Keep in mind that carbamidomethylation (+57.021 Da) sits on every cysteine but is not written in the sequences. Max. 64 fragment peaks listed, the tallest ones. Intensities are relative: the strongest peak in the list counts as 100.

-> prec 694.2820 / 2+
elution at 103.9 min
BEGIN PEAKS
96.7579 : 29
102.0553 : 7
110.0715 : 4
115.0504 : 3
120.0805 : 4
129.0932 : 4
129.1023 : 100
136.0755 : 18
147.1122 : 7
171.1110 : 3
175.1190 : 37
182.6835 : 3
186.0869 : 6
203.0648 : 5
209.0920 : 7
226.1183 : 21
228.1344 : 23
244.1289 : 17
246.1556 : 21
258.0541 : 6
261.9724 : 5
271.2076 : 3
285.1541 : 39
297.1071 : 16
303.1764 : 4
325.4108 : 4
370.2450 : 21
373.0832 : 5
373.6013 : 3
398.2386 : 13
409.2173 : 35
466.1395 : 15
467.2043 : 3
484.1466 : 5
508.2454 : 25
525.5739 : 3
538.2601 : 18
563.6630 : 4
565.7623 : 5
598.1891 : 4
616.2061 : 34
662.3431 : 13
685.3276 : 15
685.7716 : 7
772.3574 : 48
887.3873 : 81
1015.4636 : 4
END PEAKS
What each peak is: y1 175.1190, y2 246.1556, y3 409.2173, y4 538.2601, y5 685.3276, y6 772.3574, y7 887.3873, y8++ 508.2454, y9++ 565.7623, b2 258.0541, b3 373.0832, b5 616.2061, b4-NH3 484.1466, b5-H2O 598.1891, p-NH3++ 685.7716, internal-DS 203.0648, internal-DK 244.1289, E immonium 102.0553, F immonium 120.0805, Y immonium 136.0755
First choice: CN(-17.03)DKDSFEYAR, probability 0.90
Modifications: ammonia loss on N2
Chemical formula: C58H82N16O22S
Calculated mass: 1386.5510 Da
Explained intensity: 52%
Bonds covered: 9 of 10
From protein: Cystathionine beta-synthase (TRIADDRAFT_30632, B3S7J1)
Residues: 294-304

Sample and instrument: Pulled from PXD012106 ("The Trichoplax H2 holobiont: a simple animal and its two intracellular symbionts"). Organism(s): Trichoplax sp. H2. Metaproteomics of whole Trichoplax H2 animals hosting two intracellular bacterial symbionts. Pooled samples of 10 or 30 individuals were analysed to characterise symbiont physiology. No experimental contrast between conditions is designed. Sample details: material: whole animals. The peptides result from digestion with trypsin. Instrument = Q Exactive; fragmentation = HCD.